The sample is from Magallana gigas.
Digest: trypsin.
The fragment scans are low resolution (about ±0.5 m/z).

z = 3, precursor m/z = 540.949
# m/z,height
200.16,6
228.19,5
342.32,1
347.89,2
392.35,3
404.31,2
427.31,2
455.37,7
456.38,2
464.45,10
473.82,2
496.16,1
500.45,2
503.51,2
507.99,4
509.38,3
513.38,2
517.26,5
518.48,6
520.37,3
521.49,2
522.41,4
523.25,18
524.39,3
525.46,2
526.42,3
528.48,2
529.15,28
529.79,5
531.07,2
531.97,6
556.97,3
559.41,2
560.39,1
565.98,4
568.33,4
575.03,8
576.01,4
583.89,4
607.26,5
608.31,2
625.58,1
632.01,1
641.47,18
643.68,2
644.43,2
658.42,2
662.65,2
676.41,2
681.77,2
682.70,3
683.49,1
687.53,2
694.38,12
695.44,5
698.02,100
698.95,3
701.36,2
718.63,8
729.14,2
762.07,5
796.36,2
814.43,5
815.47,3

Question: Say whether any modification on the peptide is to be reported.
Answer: Nope.

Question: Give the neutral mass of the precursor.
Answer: By the relation M = (m/z − 1.00728) × 3, M is 1619.825 Da.

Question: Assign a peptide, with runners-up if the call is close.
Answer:
#1 EETLLDLLSSQGSTK [99%]

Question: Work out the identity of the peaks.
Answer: y7++ = 347.89 | y4+ = 392.35 | b8++ = 464.45 | y10++ = 518.48 | y5+ = 520.37 | b5-H2O+ = 568.33 | y11++ = 575.03 | y6+ = 607.26 | y6+ isotope = 608.31 | b13++ = 687.53 | y7+ = 694.38 | y7+ isotope = 695.44 | b7+ = 814.43 | b7+ isotope = 815.47